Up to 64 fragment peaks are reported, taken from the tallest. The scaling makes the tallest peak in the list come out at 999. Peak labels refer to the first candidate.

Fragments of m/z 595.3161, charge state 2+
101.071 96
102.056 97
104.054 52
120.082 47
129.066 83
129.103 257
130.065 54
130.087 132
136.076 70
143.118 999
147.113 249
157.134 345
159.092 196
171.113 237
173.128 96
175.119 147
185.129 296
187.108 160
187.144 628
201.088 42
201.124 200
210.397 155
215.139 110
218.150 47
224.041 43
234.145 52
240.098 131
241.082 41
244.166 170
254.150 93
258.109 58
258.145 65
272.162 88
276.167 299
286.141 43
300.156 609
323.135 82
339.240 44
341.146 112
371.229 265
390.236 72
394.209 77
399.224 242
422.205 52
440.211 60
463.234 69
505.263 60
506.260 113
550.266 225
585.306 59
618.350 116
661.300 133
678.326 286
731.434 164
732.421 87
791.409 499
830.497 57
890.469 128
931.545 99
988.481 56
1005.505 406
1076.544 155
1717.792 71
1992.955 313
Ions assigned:
101.071 imm(Q)
104.054 imm(M)
129.103 y1-H2O
130.087 y1-NH3
147.113 y1
157.134 a2
185.129 b2
201.124 y2-NH3
218.150 y2
272.162 a3
286.141 int. ADV
300.156 b3
371.229 a4
399.224 b4
463.234 y5
550.266 y6
661.300 y7-NH3
678.326 y7
791.409 y8
890.469 y9
988.481 y10-NH3
1005.505 y10
1076.544 y11
Peptide matches: {"LADVIQSGGMAK": "99%"}
Chemical formula: C50H88N14O17S; Theoretical neutral mass: 1188.6173 Da; Error: +0.3 ppm; Matched intensity: 46%; Backbone bonds with an ion: 9 of 11; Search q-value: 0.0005; Organism: Bacillus subtilis; Neutral mass: 1188.618 Da; Stretches of unproven order: G8-M10

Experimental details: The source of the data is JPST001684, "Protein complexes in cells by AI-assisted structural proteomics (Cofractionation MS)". Species of origin: Bacillus subtilis subsp. subtilis str. 168. The sample: strain: 168. Proteins were subjected to digestion with trypsin. Source instrument: Q Exactive.